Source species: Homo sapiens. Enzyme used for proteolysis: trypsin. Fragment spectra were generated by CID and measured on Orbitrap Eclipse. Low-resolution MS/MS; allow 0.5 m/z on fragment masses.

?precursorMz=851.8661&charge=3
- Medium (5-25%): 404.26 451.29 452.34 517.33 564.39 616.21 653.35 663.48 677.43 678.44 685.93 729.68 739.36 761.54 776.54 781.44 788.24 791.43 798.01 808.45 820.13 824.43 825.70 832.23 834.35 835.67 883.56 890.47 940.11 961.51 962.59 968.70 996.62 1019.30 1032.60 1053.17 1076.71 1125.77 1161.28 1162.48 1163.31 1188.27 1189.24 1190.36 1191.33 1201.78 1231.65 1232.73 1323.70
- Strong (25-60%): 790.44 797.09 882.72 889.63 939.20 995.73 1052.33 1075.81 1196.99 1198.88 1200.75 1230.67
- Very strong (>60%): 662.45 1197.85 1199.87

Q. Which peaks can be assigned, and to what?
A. [(451.29, "y1"), (564.39, "y2"), (677.43, "y3"), (776.54, "y4"), (961.51, "y6"), (1032.60, "y7"), (1230.67, "y9"), (832.23, "y10²⁺"), (882.72, "y11²⁺"), (968.70, "y13²⁺"), (1019.30, "y14²⁺"), (1075.81, "y15²⁺"), (404.26, "b1"), (517.33, "b2"), (790.44, "b5"), (1323.70, "b7"), (662.45, "b7²⁺"), (761.54, "b9²⁺"), (797.09, "b10²⁺"), (825.70, "b11²⁺"), (889.63, "b12²⁺"), (939.20, "b13²⁺"), (995.73, "b14²⁺"), (1052.33, "b15²⁺"), (452.34, "y1 isotope"), (678.44, "y3 isotope"), (791.43, "b5 isotope"), (962.59, "y6 isotope"), (1231.65, "y9 isotope")]

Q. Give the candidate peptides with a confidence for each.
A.
1. [+304.2071]-VITGDTK[+304.2071]PTAGQVLLK[+304.2071] - 0.99

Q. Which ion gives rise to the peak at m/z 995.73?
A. The peak at m/z 995.73 is assigned to b14²⁺, which represents the first 14 residues (VITGDTKPTAGQVL), charge 2+.

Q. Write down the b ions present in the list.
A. b1, b2, b5, b7, b9, b10, b11, b12, b13, b14 and b15.

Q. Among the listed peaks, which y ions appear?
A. y1, y2, y3, y4, y6, y7, y9, y10, y11, y13, y14 and y15.

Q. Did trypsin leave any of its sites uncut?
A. Zero.